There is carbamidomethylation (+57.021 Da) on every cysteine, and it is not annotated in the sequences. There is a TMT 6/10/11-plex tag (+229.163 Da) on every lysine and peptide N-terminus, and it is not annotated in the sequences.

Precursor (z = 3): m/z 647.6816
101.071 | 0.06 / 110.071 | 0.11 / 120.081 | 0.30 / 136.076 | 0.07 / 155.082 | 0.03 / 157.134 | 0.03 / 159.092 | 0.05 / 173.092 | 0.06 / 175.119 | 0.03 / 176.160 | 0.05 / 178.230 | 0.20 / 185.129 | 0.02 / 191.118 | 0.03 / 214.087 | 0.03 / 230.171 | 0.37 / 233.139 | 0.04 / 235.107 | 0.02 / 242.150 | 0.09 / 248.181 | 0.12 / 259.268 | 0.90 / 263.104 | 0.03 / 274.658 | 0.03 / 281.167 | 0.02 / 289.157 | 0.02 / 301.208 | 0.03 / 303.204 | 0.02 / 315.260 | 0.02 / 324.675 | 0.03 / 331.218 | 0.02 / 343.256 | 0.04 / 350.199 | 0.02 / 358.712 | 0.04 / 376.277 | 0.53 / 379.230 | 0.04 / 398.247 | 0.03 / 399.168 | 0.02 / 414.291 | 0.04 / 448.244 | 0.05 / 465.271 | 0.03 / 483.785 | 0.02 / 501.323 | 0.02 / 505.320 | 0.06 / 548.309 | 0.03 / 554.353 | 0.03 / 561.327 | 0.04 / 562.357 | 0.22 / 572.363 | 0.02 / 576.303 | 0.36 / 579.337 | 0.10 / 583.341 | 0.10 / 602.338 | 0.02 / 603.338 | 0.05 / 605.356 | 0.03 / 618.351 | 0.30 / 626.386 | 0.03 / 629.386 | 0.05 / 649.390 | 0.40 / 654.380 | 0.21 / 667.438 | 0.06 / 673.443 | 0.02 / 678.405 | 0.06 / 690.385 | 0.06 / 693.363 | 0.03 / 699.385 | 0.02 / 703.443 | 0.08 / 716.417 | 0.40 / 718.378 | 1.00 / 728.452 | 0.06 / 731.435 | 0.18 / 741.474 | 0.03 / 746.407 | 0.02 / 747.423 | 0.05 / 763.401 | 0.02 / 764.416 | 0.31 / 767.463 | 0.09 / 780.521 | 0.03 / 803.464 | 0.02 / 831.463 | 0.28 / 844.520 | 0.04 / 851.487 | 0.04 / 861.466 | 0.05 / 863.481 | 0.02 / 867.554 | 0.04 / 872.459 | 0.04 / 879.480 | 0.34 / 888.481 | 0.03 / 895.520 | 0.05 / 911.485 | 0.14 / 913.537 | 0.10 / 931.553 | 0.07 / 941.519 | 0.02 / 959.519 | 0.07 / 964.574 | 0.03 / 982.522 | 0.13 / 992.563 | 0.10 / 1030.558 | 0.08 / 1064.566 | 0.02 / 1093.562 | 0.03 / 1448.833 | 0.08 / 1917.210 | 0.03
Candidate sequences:
1) AM(ox)QAALQAFDSWK	almost certain
Theoretical neutral mass: 1940.0232 Da
Error: -0.1 ppm
Share of listed intensity explained: 51%
Bond coverage: 11 of 12
Protein: 1-pyrroline-5-carboxylate dehydrogenase (rocA, P39634)
Residues: 78-90
Organism: Bacillus subtilis
Labelled peaks:
| m/z | ion |
|---|---|
| 101.07 | imm Q |
| 120.08 | imm F |
| 157.13 | internal AL-CO |
| 159.09 | imm W |
| 185.13 | internal AL |
| 230.17 | tag ion |
| 235.11 | internal FD-CO |
| 242.15 | internal LQ |
| 263.10 | internal FD |
| 301.21 | b1 |
| 376.28 | y1 |
| 448.24 | b2 |
| 548.31 | a3 |
| 562.36 | y2 |
| 576.30 | b3 |
| 583.34 | b4-CH4SO |
| 649.39 | y3 |
| 654.38 | b5-CH4SO |
| 690.39 | a5 |
| 718.38 | b5 |
| 746.41 | y4-H2O |
| 764.42 | y4 |
| 767.46 | b6-CH4SO |
| 803.46 | a6 |
| 831.46 | b6 |
| 895.52 | b7-CH4SO |
| 911.49 | y5 |
| 941.52 | b7-H2O |
| 959.52 | b7 |
| 982.52 | y6 |
| 1030.56 | b8 |
| 1093.56 | y7-NH3 |

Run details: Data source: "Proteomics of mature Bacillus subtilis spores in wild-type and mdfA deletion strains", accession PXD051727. Sample from Bacillus subtilis PY79. Sample details: strain: PY79; material: mature spores; extract: high pH reversed-phase peptide fraction; fraction: 6. The protease used was trypsin. Instrument used: Orbitrap Fusion.